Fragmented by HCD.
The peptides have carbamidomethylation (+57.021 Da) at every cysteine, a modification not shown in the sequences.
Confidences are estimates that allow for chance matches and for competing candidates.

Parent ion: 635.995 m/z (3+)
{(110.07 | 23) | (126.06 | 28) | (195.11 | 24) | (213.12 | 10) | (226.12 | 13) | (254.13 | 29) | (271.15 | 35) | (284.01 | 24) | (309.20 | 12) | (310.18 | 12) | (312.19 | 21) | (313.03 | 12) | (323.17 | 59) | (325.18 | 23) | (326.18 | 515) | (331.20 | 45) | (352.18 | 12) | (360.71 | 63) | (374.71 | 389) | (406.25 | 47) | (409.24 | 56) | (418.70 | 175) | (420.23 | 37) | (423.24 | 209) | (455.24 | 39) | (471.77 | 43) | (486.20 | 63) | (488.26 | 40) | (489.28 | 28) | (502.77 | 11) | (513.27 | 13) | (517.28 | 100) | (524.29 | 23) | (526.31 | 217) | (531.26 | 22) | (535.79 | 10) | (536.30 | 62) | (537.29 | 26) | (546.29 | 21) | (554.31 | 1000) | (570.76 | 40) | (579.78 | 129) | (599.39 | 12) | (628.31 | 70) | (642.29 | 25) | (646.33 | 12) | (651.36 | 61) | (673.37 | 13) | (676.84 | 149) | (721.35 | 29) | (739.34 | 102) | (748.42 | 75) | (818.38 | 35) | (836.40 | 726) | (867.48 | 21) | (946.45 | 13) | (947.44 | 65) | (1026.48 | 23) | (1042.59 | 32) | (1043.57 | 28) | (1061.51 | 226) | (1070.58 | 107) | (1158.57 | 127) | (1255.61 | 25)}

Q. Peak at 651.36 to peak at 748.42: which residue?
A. Gap 97.06: proline (P), residue mass 97.05.

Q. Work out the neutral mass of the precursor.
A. It is 1904.963 Da, since (m/z − 1.00728) × 3 gives that value.

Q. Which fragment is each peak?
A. immonium H at 110.07, int. PP at 195.11, int. PQ at 226.12, b2-NH3 at 254.13, b2 at 271.15, int. PPQ at 323.17, b6²⁺ at 326.18, b7²⁺ at 374.71, y9²⁺ at 418.70, int. PPPQ at 420.23, b8²⁺ at 423.24, b4 at 455.24, b9²⁺ at 471.77, y5 at 486.20, int. PPGVH at 488.26, int. PPPPQ at 517.28, a5 at 526.31, y11²⁺ at 531.26, b10²⁺ at 535.79, b5-H2O at 536.30, b5 at 554.31, y12²⁺ at 579.78, y13²⁺ at 628.31, y7 at 642.29, b6 at 651.36, y14²⁺ at 676.84, y8 at 739.34, b7 at 748.42, y9-H2O at 818.38, y9 at 836.40, y10-H2O at 946.45, y10-NH3 at 947.44, a10 at 1042.59, y11 at 1061.51, b10 at 1070.58, y12 at 1158.57, y13 at 1255.61

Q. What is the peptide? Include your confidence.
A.
* NRPSVPPPPQPPGVHSAGD (0.99)

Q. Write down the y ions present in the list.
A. y5, y7, y8, y9, y11, y12, y13 and y14.